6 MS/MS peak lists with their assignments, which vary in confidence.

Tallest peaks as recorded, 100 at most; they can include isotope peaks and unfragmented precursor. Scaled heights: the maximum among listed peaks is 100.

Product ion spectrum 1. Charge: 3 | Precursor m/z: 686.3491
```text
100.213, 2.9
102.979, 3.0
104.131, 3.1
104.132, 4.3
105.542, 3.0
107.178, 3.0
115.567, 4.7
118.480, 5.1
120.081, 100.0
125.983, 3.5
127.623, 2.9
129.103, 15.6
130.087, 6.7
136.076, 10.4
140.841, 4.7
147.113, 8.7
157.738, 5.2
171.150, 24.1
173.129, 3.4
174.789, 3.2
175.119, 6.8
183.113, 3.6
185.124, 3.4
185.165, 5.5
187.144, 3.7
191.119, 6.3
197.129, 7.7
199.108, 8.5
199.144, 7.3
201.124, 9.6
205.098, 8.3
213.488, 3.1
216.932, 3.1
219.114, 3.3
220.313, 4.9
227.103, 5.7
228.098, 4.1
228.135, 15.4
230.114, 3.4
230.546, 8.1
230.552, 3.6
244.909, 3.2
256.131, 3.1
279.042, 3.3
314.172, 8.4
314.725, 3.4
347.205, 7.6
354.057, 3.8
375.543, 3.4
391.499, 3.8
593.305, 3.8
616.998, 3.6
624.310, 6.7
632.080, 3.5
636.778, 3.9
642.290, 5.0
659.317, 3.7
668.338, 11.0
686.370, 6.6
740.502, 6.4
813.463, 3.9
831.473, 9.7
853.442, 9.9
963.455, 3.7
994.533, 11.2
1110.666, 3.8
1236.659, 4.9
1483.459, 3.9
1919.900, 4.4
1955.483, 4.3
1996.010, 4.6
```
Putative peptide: FGFPEGSVELYAEK[+57.0215]VATR
Probability: 25%
Runners-up: FGFPEGSVELYAE[+57.0215]KVATR, 15%
Localization is not certain.
Fragment ions for the first candidate: 120.081: imm F; 136.076: imm Y; 175.119: y_1+; 205.098: b_2+; 347.205: y_3+; 813.463: y_7-H2O+; 831.473: y_7+; 853.442: y_15++; 994.533: y_8+; 1236.659: y_10+

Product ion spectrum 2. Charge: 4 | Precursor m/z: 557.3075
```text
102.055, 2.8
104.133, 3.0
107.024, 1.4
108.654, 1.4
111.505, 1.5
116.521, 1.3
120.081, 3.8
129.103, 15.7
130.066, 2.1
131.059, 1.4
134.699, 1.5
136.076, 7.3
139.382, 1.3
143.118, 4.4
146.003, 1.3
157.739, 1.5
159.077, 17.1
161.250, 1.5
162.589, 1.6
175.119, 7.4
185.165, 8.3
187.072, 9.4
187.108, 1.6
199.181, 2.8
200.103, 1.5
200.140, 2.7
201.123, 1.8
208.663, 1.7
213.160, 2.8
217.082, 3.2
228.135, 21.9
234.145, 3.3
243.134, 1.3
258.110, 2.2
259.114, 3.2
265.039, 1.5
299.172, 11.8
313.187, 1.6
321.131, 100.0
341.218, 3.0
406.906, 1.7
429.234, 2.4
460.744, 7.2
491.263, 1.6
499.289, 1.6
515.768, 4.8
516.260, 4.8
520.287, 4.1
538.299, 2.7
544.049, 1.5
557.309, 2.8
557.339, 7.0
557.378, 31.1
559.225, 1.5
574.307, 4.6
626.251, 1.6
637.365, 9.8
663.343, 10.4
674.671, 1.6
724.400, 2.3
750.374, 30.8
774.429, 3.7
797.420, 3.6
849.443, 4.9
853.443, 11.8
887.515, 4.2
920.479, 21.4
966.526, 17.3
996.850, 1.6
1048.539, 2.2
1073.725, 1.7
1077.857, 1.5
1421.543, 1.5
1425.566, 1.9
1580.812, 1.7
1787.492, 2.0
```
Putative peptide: KPAGPSVSELIVQAVSSSK[+57.0215]ER
Probability: 45%
Runners-up: KPAGPSVSELIVQAVSSSKE[+57.0215]R, 25%
Localization is not certain.
Fragment ions for the first candidate: 102.055: imm E; 175.119: y_1+; 299.172: int. VQA; 341.218: int. IVQ; 429.234: int. VSEL; 460.744: y_8++; 515.768: y_9-H2O++; 516.260: y_9-NH3++; 520.287: b_6-H2O+; 538.299: b_6+; 557.309: p++++; 574.307: y_10++; 637.365: b_7+; 663.343: y_5+; 724.400: b_8+; 750.374: y_6+; 849.443: y_7+; 853.443: b_9+; 920.479: y_8+; 966.526: b_10+; 1048.539: y_9+

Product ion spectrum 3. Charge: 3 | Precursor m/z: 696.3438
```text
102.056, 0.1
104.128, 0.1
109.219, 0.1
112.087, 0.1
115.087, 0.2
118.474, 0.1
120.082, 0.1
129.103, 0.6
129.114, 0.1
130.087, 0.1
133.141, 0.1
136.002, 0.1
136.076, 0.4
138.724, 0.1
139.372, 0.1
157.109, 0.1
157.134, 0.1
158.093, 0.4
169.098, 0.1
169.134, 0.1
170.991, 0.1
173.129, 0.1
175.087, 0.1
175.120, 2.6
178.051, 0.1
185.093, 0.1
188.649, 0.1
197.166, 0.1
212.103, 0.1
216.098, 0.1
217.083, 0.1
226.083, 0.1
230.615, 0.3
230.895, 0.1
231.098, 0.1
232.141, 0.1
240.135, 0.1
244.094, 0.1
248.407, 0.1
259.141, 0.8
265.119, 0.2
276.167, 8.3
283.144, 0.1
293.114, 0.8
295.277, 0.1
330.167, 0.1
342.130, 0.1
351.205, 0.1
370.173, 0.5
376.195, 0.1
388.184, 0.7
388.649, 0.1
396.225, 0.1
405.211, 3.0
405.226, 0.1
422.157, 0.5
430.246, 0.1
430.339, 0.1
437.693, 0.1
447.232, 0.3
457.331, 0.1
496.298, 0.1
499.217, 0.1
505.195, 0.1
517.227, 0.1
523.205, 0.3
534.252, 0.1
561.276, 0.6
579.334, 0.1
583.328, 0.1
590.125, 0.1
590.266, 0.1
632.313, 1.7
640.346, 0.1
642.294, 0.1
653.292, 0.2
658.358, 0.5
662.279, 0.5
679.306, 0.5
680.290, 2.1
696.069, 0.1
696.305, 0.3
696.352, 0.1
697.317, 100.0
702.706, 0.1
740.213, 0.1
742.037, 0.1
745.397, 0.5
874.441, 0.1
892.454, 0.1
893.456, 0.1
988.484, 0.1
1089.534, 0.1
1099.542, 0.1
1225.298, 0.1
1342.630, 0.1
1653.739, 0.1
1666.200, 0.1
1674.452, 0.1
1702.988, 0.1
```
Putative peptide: KVW[+15.9949]LDPNETNEIANANSR
Probability: 70%
Fragment ions: 102.056: imm E; 112.087: imm R-NH3; 129.114: imm R; 157.109: y_1-H2O+; 158.093: y_1-NH3+; 175.120: y_1+; 376.195: y_3+; 430.246: b_3+; 447.232: y_4+; 561.276: y_5+; 632.313: y_6+; 640.346: b_5-H2O+; 658.358: b_5+; 745.397: y_7+; 874.441: y_8+; 988.484: y_9+; 1089.534: y_10+; 1099.542: b_9+; 1342.630: b_11+

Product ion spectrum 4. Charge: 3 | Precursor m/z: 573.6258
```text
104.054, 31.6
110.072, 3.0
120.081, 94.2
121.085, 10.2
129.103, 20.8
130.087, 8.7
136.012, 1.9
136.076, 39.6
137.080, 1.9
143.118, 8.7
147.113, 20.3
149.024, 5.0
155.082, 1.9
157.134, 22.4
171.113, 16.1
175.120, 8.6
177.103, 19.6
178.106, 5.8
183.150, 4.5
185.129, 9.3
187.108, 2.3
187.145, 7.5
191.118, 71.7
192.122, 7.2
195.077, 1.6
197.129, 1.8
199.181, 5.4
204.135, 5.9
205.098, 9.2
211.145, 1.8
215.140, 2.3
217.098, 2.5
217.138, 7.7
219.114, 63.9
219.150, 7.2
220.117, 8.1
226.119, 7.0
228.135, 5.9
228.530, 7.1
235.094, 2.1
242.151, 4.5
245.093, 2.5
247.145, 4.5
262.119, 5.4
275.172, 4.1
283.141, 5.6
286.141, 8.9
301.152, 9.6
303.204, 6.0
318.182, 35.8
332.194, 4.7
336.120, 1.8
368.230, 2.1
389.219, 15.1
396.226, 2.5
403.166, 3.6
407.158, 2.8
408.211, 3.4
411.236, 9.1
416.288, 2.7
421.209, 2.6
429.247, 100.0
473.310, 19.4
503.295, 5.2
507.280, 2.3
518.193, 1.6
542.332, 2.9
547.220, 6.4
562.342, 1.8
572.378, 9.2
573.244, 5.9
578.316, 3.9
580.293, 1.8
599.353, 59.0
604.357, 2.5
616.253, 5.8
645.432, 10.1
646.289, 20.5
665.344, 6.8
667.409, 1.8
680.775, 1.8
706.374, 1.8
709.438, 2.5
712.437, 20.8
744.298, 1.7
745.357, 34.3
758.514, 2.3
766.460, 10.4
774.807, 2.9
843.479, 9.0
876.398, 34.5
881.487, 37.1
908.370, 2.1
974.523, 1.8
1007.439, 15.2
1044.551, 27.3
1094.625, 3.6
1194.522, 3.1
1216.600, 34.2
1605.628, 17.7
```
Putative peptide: KDC[+57.0215]E[+14.0157]VVMMIGLPGAGK
Probability: 60%
Runners-up: K[+14.0157]DC[+57.0215]EVVMMIGLPGAGK, 15%; KD[+14.0157]C[+57.0215]EVVMMIGLPGAGK, 10%
Localization is not certain.
Fragment ions for the first candidate: 104.054: imm M; 129.103: y_1-H2O+; 130.087: y_1-NH3+; 147.113: y_1+; 187.108: y_2-NH3+; 204.135: y_2+; 226.119: b_2-H2O+; 275.172: y_3+; 283.141: int. PGAG; 332.194: y_4+; 403.166: int. C[+57.0215]E[+14.0157]V; 429.247: y_5+; 518.193: int. DC[+57.0215]E[+14.0157]V; 542.332: y_6+; 547.220: b_4+; 578.316: y_12-NH3++; 599.353: y_7+; 646.289: b_5+; 712.437: y_8+; 745.357: b_6+; 843.479: y_9+; 876.398: b_7+; 974.523: y_10+; 1007.439: b_8+

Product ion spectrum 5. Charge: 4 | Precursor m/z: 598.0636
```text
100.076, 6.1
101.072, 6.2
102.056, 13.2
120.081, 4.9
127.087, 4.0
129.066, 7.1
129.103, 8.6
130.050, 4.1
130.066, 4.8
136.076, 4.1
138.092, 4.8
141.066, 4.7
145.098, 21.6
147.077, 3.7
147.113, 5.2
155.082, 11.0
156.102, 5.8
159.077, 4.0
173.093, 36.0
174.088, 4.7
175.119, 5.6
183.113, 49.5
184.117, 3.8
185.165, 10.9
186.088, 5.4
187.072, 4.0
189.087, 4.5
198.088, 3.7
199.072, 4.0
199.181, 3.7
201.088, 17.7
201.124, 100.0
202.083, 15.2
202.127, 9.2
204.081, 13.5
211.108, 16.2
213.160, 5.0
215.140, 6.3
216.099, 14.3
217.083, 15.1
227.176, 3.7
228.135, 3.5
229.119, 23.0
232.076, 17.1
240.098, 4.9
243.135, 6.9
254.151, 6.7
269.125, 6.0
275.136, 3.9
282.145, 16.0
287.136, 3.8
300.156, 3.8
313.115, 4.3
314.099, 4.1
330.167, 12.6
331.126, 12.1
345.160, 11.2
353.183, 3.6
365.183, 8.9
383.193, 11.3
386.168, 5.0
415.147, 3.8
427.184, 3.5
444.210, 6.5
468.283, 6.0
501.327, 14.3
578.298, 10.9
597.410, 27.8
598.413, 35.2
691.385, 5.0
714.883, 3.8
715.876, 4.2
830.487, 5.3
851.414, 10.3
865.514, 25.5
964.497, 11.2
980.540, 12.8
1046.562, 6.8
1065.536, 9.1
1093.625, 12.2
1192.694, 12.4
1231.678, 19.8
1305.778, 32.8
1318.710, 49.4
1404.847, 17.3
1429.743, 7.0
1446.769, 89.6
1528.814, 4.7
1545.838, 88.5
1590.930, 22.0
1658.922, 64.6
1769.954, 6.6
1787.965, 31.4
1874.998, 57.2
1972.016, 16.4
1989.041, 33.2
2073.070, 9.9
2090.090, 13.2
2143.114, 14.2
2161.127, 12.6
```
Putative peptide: EVATNSELVQSGKSEISE[+57.0215]LRR
Probability: 55%
Runners-up: EVATNSELVQSGKSE[+57.0215]ISELRR, 5%
Localization is not certain.
Fragment ions for the first candidate: 101.072: imm Q; 102.056: a_1+; 145.098: int. AT-CO; 155.082: int. AT-H2O; 173.093: int. AT; 174.088: int. NS-CO; 175.119: y_1+; 185.165: int. LV-CO; 189.087: int. SE-CO; 198.088: int. TN-H2O; 199.072: int. SE-H2O; 201.124: a_2+; 202.083: int. NS; 202.127: a_2+ M+1; 211.108: b_2-H2O+; 213.160: int. LV; 215.140: int. EL-CO; 216.099: int. TN; 217.083: int. SE; 228.135: int. VQ; 229.119: b_2+; 243.135: int. EL; 269.125: int. ATN-H2O; 282.145: b_3-H2O+; 287.136: int. ATN; 300.156: b_3+; 313.115: int. NSE-H2O; 330.167: int. SEL; 331.126: int. NSE; 383.193: b_4-H2O+; 444.210: int. NSEL; 714.883: y_12-H2O++; 830.487: y_6+; 1046.562: y_8+; 1231.678: y_10+; 1318.710: y_11+; 1429.743: y_12-NH3+; 1446.769: y_12+; 1528.814: y_13-NH3+; 1545.838: y_13+; 1658.922: y_14+; 1769.954: y_15-H2O+; 1787.965: y_15+; 1874.998: y_16+; 1972.016: y_17-NH3+; 1989.041: y_17+; 2073.070: y_18-NH3+; 2090.090: y_18+; 2143.114: y_19-H2O+; 2161.127: y_19+

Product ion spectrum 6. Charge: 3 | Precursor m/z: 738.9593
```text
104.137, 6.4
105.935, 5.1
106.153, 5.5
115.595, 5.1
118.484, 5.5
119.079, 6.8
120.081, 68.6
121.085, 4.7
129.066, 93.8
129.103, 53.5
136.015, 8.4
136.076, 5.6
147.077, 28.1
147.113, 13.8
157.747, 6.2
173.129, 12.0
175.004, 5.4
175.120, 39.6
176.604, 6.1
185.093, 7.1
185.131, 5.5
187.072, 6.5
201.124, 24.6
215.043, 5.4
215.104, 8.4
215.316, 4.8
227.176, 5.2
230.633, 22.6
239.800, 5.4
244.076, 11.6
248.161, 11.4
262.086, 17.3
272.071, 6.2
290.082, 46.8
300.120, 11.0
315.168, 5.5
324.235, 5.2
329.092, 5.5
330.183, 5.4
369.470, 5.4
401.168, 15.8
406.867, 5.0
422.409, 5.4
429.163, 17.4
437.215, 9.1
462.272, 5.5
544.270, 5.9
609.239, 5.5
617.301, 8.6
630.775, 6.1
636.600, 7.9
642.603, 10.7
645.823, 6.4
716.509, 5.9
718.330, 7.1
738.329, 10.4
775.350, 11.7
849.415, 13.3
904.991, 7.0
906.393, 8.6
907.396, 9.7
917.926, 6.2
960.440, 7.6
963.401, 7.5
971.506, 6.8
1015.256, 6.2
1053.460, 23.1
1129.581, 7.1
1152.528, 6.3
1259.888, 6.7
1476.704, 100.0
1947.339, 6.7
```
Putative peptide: EC[+57.0215]PSDEC[+57.0215]GAGVFMGSH[+57.0215]FDR
Probability: 35%
Fragment ions: 120.081: imm F; 121.085: imm F M+1; 175.120: y_1+; 262.086: a_2+; 272.071: b_2-H2O+; 290.082: b_2+; 300.120: int. PSD; 429.163: int. PSDE; 437.215: y_3+; 642.603: y_17+++; 718.330: y_5+; 775.350: y_6+; 906.393: y_7+; 907.396: y_7+ M+1; 963.401: y_17++; 1053.460: y_8+; 1152.528: y_9+

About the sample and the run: Source organism: Mus musculus. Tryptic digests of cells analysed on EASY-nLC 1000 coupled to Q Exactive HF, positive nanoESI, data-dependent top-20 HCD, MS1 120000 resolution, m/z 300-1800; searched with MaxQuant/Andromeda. Digestion was done with trypsin. The mass spectrometer was Q Exactive HF. Multiply charged fragments may be listed at their singly charged m/z, since the data were charge-deconvoluted.